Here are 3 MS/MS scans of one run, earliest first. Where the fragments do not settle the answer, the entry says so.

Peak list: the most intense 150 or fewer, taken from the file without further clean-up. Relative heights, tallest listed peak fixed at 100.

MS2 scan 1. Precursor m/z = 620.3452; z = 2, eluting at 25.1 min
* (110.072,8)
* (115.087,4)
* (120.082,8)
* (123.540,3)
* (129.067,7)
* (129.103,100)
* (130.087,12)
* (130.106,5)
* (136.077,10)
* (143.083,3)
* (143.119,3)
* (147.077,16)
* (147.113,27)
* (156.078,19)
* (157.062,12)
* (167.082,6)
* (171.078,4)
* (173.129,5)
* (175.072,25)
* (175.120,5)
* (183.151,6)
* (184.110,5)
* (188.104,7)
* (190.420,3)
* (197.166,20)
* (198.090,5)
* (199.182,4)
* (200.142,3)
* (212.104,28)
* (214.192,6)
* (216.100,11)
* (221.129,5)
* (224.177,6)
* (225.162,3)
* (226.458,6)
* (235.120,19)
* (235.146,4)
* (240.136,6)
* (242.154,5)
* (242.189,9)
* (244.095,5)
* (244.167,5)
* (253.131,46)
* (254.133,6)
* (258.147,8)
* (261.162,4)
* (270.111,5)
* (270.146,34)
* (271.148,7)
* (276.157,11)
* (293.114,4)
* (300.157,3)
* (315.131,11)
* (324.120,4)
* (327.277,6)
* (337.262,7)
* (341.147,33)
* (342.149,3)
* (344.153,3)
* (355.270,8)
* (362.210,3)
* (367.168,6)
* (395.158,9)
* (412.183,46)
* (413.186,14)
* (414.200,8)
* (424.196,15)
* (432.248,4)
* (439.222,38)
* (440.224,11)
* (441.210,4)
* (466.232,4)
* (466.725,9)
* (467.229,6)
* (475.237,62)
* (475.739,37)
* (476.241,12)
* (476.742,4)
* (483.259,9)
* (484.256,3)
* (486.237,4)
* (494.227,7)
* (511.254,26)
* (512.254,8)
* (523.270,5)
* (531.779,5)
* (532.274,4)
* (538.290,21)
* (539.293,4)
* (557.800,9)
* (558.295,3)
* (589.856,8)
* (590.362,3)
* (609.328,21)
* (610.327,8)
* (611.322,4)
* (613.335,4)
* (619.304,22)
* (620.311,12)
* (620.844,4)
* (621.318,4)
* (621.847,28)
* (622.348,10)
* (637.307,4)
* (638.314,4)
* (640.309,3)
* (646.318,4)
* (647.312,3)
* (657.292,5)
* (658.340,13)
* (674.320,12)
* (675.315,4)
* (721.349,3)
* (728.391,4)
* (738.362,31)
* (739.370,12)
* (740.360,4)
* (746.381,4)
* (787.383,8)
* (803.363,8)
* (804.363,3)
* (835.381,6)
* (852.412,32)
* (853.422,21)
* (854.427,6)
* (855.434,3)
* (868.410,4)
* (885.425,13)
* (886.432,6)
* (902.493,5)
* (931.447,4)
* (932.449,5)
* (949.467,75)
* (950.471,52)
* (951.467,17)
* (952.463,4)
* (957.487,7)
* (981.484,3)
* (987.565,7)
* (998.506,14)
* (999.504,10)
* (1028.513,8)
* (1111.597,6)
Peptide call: KIIFTNVGNPH (very high)
Matched peaks:
253.131	y2
738.362	y7
156.078	y1
235.120	y2-H2O
424.196	y4
998.506	y9
885.425	y8
739.370	y7 isotope
999.504	y9 isotope
242.189	b2
110.072	H immonium
355.270	b3
120.082	F immonium
987.565	b9
337.262	b3-H2O
886.432	y8 isotope
327.277	a3
254.133	y2 isotope
1111.597	y10
224.177	b2-H2O
214.192	a2
367.168	y3
523.270	y5
637.307	y6
868.410	y8-NH3
981.484	y9-NH3
225.162	b2-NH3

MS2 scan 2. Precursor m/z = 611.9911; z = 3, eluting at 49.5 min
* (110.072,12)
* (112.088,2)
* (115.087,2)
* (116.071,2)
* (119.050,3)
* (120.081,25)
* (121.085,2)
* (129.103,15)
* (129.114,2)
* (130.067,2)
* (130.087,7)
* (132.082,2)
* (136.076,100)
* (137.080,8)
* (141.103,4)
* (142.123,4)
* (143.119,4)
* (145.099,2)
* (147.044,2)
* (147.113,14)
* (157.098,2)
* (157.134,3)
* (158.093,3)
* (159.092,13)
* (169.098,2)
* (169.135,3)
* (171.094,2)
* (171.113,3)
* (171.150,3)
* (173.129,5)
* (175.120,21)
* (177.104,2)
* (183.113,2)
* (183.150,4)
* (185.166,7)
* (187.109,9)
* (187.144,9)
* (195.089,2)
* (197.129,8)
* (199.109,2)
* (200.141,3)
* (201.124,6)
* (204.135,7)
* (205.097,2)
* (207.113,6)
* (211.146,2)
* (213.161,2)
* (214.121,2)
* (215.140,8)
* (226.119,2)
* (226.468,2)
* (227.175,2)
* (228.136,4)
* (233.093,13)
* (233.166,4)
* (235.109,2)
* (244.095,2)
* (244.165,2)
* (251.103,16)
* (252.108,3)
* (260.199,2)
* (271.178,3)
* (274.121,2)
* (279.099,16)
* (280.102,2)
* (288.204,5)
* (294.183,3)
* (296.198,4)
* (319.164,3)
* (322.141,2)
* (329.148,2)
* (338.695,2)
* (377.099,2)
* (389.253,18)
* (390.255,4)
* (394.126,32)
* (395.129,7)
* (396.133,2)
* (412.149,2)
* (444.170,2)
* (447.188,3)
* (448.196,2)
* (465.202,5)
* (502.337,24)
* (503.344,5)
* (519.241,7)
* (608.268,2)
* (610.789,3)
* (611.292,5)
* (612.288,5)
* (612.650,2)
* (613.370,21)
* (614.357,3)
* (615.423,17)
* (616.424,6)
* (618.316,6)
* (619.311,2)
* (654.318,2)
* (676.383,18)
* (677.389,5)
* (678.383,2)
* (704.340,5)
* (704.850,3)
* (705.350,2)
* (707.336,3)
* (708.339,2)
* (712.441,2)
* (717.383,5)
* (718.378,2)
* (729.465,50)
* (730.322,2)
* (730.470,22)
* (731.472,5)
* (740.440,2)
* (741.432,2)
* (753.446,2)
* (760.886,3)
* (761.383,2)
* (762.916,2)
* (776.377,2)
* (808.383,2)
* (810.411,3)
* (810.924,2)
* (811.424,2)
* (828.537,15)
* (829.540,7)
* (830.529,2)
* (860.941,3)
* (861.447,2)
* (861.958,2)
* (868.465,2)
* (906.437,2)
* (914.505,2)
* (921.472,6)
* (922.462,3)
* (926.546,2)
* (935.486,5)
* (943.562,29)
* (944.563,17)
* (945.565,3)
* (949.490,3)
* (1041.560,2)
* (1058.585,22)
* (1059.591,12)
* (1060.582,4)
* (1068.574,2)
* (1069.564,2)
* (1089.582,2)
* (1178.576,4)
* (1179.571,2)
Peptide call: ITVITQGADPVVVAEDGK plus a sodium ion in place of a proton (+21.982 Da), site not determined (low)
Matched peaks:
129.103	y1-H2O
147.113	y1
187.144	a2
187.109	y2-NH3
215.140	b2
197.129	b2-H2O
204.135	y2
130.087	y1-NH3
519.241	y5
921.472	b9
618.316	y6
717.383	y7
704.340	y14^2
296.198	b3-H2O
1178.576	y12
319.164	y3
760.886	y15^2
810.411	y16^2
860.941	y17^2
861.447	y17^2 isotope
1179.571	y12 isotope
761.383	y15^2 isotope

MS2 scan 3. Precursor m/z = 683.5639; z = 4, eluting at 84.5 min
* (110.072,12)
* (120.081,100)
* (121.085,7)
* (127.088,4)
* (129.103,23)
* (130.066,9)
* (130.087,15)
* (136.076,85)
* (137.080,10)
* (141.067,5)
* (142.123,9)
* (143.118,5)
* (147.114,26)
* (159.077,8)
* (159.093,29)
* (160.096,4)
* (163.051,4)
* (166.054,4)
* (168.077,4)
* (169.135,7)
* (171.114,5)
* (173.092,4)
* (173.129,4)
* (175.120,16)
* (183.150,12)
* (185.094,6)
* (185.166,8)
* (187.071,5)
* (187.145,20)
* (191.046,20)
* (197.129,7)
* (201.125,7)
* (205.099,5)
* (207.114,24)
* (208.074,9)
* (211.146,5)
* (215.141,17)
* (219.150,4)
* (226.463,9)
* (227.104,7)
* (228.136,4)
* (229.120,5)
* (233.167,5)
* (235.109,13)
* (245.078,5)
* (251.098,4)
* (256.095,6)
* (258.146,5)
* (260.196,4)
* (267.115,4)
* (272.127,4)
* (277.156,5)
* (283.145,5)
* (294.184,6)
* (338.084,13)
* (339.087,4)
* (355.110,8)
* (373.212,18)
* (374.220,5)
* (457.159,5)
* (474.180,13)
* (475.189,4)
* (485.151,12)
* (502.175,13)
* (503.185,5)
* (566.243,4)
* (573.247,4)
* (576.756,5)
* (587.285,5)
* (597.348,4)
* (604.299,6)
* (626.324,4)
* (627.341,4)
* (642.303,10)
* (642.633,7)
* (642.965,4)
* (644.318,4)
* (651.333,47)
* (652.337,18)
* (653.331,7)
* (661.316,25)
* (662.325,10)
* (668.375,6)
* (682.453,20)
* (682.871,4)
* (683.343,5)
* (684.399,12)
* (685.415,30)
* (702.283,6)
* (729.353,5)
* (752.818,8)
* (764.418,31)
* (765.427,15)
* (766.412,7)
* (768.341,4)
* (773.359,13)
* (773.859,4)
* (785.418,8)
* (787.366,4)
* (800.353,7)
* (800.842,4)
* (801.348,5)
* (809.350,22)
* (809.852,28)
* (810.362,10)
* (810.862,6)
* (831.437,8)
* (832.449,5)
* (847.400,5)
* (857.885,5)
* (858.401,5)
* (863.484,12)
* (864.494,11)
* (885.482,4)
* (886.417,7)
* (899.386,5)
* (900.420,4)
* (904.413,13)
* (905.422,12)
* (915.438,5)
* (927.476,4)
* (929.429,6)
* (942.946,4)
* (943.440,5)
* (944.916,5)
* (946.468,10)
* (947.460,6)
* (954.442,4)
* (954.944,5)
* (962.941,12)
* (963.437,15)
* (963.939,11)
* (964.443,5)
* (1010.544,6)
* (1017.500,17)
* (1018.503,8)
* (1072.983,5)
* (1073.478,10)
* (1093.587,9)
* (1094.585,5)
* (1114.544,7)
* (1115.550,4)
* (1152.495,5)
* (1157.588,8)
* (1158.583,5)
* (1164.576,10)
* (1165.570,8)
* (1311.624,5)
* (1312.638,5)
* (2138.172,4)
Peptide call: LTGTDVGYPGGLWFDPLGWGSGSPEK with a calcium ion in place of two protons (+37.947 Da) (unlocalised) (low)
Matched peaks:
120.081	F immonium
136.076	Y immonium
159.093	W immonium
147.114	y1
661.316	y7
129.103	y1-H2O
187.145	a2
373.212	b4
215.141	b2
1017.500	y10
130.087	y1-NH3
963.437	y18^2 isotope
904.413	y9
962.941	y18^2
905.422	y9 isotope
963.939	y18^2 2nd isotope
662.325	y7 isotope
137.080	Y immonium isotope
1073.478	y20^2 isotope
130.066	y2-NH3^2
1018.503	y10 isotope
197.129	b2-H2O
121.085	F immonium isotope
886.417	b9-H2O
1114.544	y11
604.299	y6
847.400	y8
1072.983	y20^2
374.220	b4 isotope
964.443	y18^2 3rd isotope
954.944	y18-NH3^2 isotope
258.146	y2-H2O
801.348	y14^2 isotope
160.096	W immonium isotope
1115.550	y11 isotope
800.842	y14^2
272.127	int(DVG)
644.318	b7
626.324	b7-H2O
228.136	int(GGL)
954.442	y18-NH3^2

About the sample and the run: enzyme=trypsin. The fragments were produced by HCD.